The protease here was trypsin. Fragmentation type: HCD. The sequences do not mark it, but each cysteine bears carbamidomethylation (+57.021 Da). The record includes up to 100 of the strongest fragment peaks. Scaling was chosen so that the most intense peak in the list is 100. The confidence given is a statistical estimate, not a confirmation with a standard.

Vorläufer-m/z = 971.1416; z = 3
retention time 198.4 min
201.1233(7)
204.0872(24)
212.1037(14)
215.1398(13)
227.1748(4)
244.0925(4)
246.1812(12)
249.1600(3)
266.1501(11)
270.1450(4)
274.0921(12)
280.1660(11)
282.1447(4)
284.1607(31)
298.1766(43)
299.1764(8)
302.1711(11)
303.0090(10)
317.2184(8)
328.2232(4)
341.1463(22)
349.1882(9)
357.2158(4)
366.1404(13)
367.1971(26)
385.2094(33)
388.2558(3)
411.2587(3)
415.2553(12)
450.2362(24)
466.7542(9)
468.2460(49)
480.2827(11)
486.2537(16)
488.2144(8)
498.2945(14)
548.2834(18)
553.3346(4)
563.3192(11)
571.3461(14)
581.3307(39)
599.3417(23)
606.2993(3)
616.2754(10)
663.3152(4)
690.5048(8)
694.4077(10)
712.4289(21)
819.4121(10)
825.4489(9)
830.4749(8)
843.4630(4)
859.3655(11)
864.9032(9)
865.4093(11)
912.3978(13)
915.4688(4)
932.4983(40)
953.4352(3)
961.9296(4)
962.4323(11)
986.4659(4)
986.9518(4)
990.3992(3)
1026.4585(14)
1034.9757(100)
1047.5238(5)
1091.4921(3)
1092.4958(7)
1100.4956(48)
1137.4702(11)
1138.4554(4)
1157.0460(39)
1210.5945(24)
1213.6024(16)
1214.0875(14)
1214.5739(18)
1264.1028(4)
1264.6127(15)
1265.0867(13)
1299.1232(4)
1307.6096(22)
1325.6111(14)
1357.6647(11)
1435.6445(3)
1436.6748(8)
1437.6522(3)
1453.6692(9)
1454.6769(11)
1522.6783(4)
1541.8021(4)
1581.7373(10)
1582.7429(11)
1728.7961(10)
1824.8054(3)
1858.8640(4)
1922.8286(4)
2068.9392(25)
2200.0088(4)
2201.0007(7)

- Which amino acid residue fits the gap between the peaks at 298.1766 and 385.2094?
  Measured gap 87.0328 versus residue mass 87.0320: a match to serine (S).

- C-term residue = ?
  Lysine, written K.

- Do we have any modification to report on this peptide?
  Modifications to report: none.

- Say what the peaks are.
  y2 +VK (246.1812), y3 +A (317.2184), y4 +A (388.2558), y5 +C (548.2834), y6 +D (663.3152), y7 +R (819.4121), y8 +I (932.4983), y8^2 (466.7542), y9 +D (1047.5238), y10 +Y (1210.5945), y11 +D (1325.6111), y12 +Q (1453.6692), y13 +Q (1581.7373), y14 +F (1728.7961), y14^2 (864.9032), y17 +PNE (2068.9392), y17^2 (1034.9757), y18 +M (2200.0088), y18^2 (1100.4956), y19^2 +I (1157.0460), y21^2 +TI (1264.1028), y22^2 +S (1307.6096), b3 +TPV (298.1766), b4 +S (385.2094), b5 +T (486.2537), b6 +I (599.3417), b7 +I (712.4289), b8 +M (843.4630), y8-17 (915.4688), y12-18 (1435.6445), y17-17^2 (1026.4585), y18-18^2 (1091.4921), y22-17^2 (1299.1232), b3-18 (280.1660), b4-18 (367.1971), b5-18 (468.2460), b6-18 (581.3307), b7-18 (694.4077), b8-18 (825.4489), a4 (357.2158), a6 (571.3461), internal PN (212.1037), internal TI (215.1398), internal II (227.1748), internal NE (244.0925), internal PVS-18 (266.1501), internal PVS (284.1607), internal STI (302.1711), internal TII (328.2232), internal PNE (341.1463), internal STII (415.2553), internal PNEF (488.2144), internal PVSTI (498.2945), internal PNEFQ (616.2754), y14^2 13C (865.4093), y12 13C (1454.6769), y13 13C (1582.7429), y18 13C (2201.0007)

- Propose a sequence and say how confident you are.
  TPVSTIIMPNEFQQDYDIRDCAAVK 99%

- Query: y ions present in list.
  y2, y3, y4, y5, y6, y7, y8, y9, y10, y11, y12, y13, y14, y17, y18, y19, y21 and y22.